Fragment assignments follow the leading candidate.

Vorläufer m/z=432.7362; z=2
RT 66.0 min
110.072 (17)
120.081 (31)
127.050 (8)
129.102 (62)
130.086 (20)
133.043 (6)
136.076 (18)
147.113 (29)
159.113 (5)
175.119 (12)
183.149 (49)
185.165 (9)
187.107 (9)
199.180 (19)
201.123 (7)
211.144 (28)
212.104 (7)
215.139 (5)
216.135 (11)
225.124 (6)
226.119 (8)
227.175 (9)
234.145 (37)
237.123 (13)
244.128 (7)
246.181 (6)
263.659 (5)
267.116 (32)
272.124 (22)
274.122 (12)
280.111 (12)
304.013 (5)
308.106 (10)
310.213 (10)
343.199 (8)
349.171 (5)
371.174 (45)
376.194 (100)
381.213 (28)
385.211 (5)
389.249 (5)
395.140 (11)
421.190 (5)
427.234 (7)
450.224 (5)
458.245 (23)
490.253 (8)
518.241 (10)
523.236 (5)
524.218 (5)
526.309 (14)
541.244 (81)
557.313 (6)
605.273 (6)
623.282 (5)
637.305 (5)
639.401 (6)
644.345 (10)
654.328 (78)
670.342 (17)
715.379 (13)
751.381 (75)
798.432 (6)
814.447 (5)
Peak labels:
y1	147.113
y2	234.145
y3	381.213
y4	541.244
y5	654.328
y6	751.381
y6^2	376.194
b2	211.144
y1-H2O	129.102
y1-NH3	130.086
y2-H2O	216.135
y4-H2O	523.236
y4-NH3	524.218
y5-NH3	637.305
a2	183.149
int. LC(cam)	274.122
int. C(cam)F-CO	280.111
int. C(cam)F	308.106
int. PLC(cam)	371.174
int. C(cam)FS	395.140
int. LC(cam)F	421.190
int. PLC(cam)F	518.241
int. PLC(cam)FS	605.273
immonium F	120.081
immonium C(cam)	133.043
Peptide: IPLC(cam)FSK, 0.99
PTMs: carbamidomethylation on C4 | Chemical formula: C40H65N9O10S | Monoisotopic mass: 863.4575 Da | Error: +0.4 ppm | Intensity explained: 66% | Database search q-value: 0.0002 | Organism: Helicobacter cinaedi

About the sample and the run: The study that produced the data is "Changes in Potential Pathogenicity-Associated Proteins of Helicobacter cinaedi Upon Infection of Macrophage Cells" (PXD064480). The specimen is from Helicobacter cinaedi CCUG 18818 = ATCC BAA-847. Conditions of this sample: strain: ATCC BAA-847. The proteins had been digested by trypsin. Acquisition instrument: Q Exactive HF.